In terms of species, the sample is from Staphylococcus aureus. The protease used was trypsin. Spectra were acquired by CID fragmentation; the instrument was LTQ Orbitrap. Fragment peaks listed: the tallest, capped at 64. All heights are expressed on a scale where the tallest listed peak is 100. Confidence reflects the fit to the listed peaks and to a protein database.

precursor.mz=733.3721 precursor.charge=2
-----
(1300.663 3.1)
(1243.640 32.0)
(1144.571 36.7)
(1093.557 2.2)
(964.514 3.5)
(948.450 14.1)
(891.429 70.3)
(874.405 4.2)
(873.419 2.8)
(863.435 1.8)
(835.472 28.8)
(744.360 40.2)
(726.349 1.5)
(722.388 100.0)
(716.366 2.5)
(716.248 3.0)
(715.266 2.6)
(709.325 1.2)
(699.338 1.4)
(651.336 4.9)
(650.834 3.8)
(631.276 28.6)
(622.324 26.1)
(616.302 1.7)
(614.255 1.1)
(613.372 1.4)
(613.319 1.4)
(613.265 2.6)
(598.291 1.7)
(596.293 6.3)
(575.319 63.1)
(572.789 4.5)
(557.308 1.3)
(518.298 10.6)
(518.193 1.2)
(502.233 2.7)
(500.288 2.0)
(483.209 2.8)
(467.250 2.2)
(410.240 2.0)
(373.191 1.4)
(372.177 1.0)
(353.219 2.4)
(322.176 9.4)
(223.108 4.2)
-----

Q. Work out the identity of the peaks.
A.
223.108 y2 +GF
322.176 y3 +V
518.298 y5 +PV
575.319 y6 +G
722.388 y7 +F
835.472 y8 +I
964.514 y9 +E
1093.557 y10 +E
373.191 b3 +IMQ
502.233 b4 +E
631.276 b5 +E
744.360 b6 +I
891.429 b7 +F
948.450 b8 +G
1144.571 b10 +PV
1243.640 b11 +V
1300.663 b12 +G
613.265 b5-H2O
614.255 b5-NH3
726.349 b6-H2O
873.419 b7-H2O
874.405 b7-NH3
716.366 a6
863.435 a7
353.219 internal GPVV
372.177 internal EEI
518.193 internal MQEE

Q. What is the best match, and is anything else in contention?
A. IMQEEIFGPVVGF
Certainty: confident